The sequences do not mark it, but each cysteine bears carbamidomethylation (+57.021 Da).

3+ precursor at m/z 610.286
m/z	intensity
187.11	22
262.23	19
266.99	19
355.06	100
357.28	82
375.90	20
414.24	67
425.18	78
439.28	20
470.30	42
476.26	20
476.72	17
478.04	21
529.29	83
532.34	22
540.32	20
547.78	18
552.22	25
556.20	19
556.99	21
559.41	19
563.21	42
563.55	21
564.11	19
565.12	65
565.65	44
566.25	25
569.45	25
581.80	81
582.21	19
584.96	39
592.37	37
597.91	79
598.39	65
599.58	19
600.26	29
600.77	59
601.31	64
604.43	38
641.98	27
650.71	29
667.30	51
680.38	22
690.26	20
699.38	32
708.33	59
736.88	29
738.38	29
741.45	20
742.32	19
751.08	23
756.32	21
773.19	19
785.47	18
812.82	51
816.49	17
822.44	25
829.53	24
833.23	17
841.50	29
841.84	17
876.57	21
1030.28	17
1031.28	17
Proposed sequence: SVLNYMTGFDTADPAAR, 90%
Molecular formula: C79H121N21O27S; Theoretical neutral mass: 1827.8461 Da; Matched intensity: 20%; Bonds covered: 5 of 16; Neutral mass: 1827.836 Da; Residues the ladder does not order: S1-V2, L3-F9, D13-R17
Ion assignments:
- y5, 529.29
- y6, 600.26
- y8, 816.49
- b2, 187.11
- b10++, 565.12
- b12++, 650.71
- b12-H2O++, 641.98
- a6, 680.38
- y4 or b4, 414.24
- b13-H2O++ or y13-H2O++, 699.38
- prec-H2O+++, 604.43

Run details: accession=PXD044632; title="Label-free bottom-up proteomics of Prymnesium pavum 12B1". Material from Prymnesium parvum was analysed. Conditions of this sample: strain: 12B1; material: lyophilized cell pellet; extract: tryptic peptides (urea/SDS lysate). For digestion, trypsin was used. Setup: Orbitrap Fusion, CID. Fragment masses are of low resolution, good to about 0.5 m/z.